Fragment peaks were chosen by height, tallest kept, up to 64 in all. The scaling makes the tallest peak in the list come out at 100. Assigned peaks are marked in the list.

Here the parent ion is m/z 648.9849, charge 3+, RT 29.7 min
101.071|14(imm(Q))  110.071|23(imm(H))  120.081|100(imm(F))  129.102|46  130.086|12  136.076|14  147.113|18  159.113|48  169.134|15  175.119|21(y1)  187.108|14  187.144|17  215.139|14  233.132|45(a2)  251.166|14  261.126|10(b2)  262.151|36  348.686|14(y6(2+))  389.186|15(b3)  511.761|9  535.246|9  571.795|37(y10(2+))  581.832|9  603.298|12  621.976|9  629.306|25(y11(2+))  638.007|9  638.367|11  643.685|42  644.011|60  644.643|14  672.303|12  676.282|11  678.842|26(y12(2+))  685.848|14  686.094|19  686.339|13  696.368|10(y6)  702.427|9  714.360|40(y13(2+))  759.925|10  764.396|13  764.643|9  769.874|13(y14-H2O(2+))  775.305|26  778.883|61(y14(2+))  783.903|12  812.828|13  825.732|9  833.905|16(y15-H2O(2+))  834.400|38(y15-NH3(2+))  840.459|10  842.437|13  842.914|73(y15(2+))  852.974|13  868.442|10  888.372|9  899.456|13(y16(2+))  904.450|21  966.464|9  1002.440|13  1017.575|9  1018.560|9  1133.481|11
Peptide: M(ox)LQEAVDALFDNGRHGR [99%]
Modifications: oxidation on M1
Chemical formula: C81H129N27O27S
Taxon: Akkermansia muciniphila
Neutral mass: 1943.933 Da
Likely also present: GDFGTDSMMNICHASDSR (3+, m/z 648.60): y2 262.151, y5 535.246, y6 672.303, y9 1002.440, y10 1133.481

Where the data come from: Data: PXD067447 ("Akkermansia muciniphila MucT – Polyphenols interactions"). This one is from Akkermansia muciniphila ATCC BAA-835. Sample conditions: strain: MucT (ATCC BAA-835); material: cells; medium: basal medium; treatment: vehicle control; time: 12 h. Proteins were digested with trypsin. Instrument used: Orbitrap Exploris 480. Fragmentation used: HCD.